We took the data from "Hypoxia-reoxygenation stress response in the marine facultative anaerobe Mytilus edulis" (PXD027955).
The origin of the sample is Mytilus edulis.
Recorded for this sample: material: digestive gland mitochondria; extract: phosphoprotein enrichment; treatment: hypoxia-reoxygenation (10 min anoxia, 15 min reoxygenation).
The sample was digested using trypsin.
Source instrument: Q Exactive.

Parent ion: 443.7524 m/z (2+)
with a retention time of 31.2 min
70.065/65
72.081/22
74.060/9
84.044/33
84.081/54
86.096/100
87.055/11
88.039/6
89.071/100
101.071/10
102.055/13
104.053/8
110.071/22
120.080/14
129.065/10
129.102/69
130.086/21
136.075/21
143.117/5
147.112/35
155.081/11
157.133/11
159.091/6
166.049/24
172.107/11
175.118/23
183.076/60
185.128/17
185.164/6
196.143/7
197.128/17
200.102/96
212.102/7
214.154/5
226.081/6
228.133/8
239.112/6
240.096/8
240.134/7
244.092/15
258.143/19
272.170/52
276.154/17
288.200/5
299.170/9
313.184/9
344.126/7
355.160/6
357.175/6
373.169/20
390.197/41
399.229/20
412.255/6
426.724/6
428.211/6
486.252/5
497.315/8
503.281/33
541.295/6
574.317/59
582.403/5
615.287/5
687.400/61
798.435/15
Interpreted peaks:
147.112	y1
276.154	y2
390.197	y3
503.281	y4
574.317	y5
687.400	y6
200.102	b2
313.184	b3
129.102	y1-H2O
130.086	y1-NH3
258.143	y2-H2O
373.169	y3-NH3
486.252	y4-NH3
798.435	y7-NH3
399.229	y7-H2O++
183.076	b2-NH3
172.107	a2
157.133	internal-LA-CO
185.128	internal-LA
226.081	internal-NE-H2O
228.133	internal-LN
244.092	internal-NE
299.170	internal-ALN
357.175	internal-LNE
412.255	internal-LALN
428.211	internal-ALNE
84.044	Imm-E-H2O
84.081	Imm-K-NH3
86.096	Imm-L/I
87.055	Imm-N
101.071	Imm-Q
102.055	Imm-E
Peptide: AQLALNEK - high, 99%
Elemental formula: C38H67N11O13; Calculated mass: 885.4920 Da; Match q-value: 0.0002; Neutral mass: 885.490 Da; Residues the ladder does not order: A1-Q2